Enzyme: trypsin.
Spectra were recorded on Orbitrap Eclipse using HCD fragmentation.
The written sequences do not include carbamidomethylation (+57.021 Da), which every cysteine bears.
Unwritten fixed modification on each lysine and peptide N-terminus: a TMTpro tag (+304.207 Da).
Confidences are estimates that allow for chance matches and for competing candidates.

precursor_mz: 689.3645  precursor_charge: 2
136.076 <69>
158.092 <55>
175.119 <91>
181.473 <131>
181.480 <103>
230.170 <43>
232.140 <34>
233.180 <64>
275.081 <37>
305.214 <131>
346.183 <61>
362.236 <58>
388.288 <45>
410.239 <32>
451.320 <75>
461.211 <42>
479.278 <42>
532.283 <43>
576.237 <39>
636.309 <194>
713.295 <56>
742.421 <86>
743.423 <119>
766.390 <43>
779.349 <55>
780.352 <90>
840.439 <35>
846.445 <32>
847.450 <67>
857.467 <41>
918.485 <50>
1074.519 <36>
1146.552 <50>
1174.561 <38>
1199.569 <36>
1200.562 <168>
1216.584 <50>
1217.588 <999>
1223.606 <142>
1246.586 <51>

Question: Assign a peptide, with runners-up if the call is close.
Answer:
  GCNPLAQTGR [high, 99%]

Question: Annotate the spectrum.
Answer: 158.092 is y1-NH3; 175.119 is y1; 232.140 is y2; 305.214 is intact tag; 362.236 is b1; 532.283 is y5; 636.309 is b3; 742.421 is y7; 846.445 is b5
Looks chimeric with: MGGDDVM(+15.99)ACVHDDNGR [z=3] - 346.183 is y3; 461.211 is y4; 576.237 is y5; 713.295 is y6; 780.352 is b5